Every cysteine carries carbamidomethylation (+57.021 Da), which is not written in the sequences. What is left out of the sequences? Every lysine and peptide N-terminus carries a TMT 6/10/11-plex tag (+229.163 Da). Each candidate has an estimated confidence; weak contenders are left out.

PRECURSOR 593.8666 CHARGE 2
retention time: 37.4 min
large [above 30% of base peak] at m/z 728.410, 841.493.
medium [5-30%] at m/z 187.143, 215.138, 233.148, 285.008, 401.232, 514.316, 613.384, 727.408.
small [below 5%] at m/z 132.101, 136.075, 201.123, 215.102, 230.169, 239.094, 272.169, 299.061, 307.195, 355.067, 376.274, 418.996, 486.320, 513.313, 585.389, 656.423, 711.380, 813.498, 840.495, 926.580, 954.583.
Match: GNLVDLITL (prob. 0.99)
Modifications: only the fixed ones; Formula: C51[13C]4H96N11[15N]O16; Calculated mass: 1185.7172 Da; Error: +1.2 ppm; Matched intensity: 84%; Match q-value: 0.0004
Peak identities:
* 132.10 = y1
* 233.15 = y2
* 401.23 = b2
* 514.32 = b3
* 613.38 = b4
* 728.41 = b5
* 841.49 = b6
* 954.58 = b7
* 215.14 = y2-H2O
* 711.38 = b5-NH3
* 486.32 = a3
* 585.39 = a4
* 813.50 = a6
* 926.58 = a7
* 215.10 = int(VD)
* 230.17 = cleaved tag

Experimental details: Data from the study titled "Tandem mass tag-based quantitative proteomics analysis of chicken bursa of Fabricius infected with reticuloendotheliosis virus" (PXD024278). The sample under study is from Gallus gallus. Sample conditions: strain: specific-pathogen-free chicken; material: bursa of Fabricius; fraction: 5. The proteins were cleaved with trypsin. Fragmentation by HCD; spectra measured on Q Exactive Plus.